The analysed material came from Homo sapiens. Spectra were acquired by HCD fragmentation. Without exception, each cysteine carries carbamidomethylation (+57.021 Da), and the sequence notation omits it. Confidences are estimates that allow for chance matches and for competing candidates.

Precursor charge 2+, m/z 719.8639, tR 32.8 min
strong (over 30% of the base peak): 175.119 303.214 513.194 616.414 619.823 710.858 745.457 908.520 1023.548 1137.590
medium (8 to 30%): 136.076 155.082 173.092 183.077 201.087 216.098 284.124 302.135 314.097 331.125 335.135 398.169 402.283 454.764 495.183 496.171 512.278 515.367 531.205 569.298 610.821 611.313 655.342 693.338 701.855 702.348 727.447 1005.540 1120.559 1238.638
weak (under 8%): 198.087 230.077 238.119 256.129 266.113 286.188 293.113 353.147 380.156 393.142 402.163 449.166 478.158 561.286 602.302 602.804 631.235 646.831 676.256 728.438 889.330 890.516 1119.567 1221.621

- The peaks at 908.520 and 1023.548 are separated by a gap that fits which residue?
  The peaks are 115.028 apart, matching aspartate (D) with residue mass 115.027.

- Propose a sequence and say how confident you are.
  EATNDYETLVKR (confidence 99%)

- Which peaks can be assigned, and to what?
  710.858  p-H2O++
908.520  y7+
745.457  y6+
1023.548  y8+
619.823  y10++
616.414  y5+
1137.590  y9+
175.119  y1+
513.194  b5-H2O+
303.214  y2+
402.283  y3+
173.092  a2+
569.298  y9++
201.087  b2+
515.367  y4+
331.125  internal TND
1238.638  y10+
284.124  b3-H2O+
655.342  y11++
611.313  y10-NH3++
183.077  b2-H2O+
216.098  internal TN
136.076  imm(Y)
454.764  y7++
1120.559  y9-NH3+
727.447  y6-H2O+
512.278  y8++
1005.540  y8-H2O+
302.135  b3+
531.205  b5+
610.821  y10-H2O++
398.169  b4-H2O+
676.256  b6-H2O+
230.077  internal ND
1221.621  y10-NH3+
646.831  y11-NH3++
198.087  internal TN-H2O
402.163  internal ATND
293.113  internal YE
393.142  internal NDY
890.516  y7-H2O+
286.188  y2-NH3+

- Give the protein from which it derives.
  DNA excision repair protein ERCC-6-like (ERCC6L, Q2NKX8), residues 1195 to 1206.

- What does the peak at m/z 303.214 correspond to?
  Identity of m/z 303.214: y2+ - the last 2 residues (KR), charge 1+.